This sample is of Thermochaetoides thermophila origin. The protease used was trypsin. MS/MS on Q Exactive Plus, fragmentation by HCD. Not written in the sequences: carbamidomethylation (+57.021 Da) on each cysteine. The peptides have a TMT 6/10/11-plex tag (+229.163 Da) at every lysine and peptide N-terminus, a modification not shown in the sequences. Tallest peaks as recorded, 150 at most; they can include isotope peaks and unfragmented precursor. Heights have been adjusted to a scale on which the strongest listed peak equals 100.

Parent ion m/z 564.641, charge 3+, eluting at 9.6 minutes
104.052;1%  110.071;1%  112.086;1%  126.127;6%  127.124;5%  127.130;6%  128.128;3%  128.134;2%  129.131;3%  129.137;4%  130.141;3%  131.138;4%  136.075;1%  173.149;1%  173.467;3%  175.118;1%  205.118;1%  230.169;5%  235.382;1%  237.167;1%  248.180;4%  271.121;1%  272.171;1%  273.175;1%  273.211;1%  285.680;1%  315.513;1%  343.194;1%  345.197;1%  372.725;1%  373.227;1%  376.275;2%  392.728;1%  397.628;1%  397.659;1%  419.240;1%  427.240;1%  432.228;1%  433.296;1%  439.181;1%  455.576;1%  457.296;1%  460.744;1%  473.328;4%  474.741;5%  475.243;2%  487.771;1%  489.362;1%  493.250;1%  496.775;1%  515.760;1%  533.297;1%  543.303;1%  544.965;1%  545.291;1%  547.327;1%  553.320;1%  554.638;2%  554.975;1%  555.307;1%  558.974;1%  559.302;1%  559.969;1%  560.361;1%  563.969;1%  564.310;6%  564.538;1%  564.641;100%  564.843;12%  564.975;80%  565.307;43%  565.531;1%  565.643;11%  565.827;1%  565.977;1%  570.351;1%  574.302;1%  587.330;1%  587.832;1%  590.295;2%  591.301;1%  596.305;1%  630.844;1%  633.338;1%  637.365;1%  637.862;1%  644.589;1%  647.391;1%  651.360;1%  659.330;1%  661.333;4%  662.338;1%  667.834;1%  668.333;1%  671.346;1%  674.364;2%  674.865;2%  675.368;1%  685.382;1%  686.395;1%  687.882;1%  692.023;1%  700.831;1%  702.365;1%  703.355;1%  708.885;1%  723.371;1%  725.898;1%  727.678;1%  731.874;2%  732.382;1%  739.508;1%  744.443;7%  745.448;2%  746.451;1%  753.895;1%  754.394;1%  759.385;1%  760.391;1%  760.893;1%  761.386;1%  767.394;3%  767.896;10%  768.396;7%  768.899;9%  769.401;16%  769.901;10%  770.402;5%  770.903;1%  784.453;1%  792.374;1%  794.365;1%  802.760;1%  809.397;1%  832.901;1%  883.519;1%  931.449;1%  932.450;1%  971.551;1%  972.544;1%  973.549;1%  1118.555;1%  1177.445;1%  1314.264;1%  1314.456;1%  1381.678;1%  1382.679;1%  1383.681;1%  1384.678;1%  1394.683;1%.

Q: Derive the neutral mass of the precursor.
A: 1690.901 Da, from (m/z − 1.00728) × 3.

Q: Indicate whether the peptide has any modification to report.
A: Modifications to report: none.

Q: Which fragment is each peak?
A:
376.275	y1 +K
473.328	y2 +P
237.167	y2++
560.361	y3 +S
647.391	y4 +S
744.443	y5 +P
372.725	y5++
587.330	y9++
630.844	y10++ +S
674.364	y11++ +S
345.197	b1 +D
432.228	b2 +S
590.295	b4 +SA
661.333	b5 +A
792.374	b6 +M
474.741	b7++ +R
272.171	y3-NH3++
883.519	y6-NH3
543.303	y8-NH3++
931.449	b7-NH3
633.338	a5
564.641	parent+++
104.052	immonium M
112.086	immonium R-NH3
230.169	intact tag
126.127	tag reporter
127.124	tag reporter
127.130	tag reporter
128.128	tag reporter
128.134	tag reporter
129.131	tag reporter
129.137	tag reporter
130.141	tag reporter
131.138	tag reporter
373.227	y5++ isotope
475.243	b7++ isotope
564.975	parent+++ isotope
565.307	parent+++ 2nd isotope
565.643	parent+++ 3rd isotope
587.832	y9++ isotope
591.301	b4 isotope
662.338	b5 isotope
674.865	y11++ isotope
675.368	y11++ 2nd isotope
745.448	y5 isotope
746.451	y5 2nd isotope
932.450	b7-NH3 isotope

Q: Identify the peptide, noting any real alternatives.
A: DSSAAMRPSSPK (secure, 99%)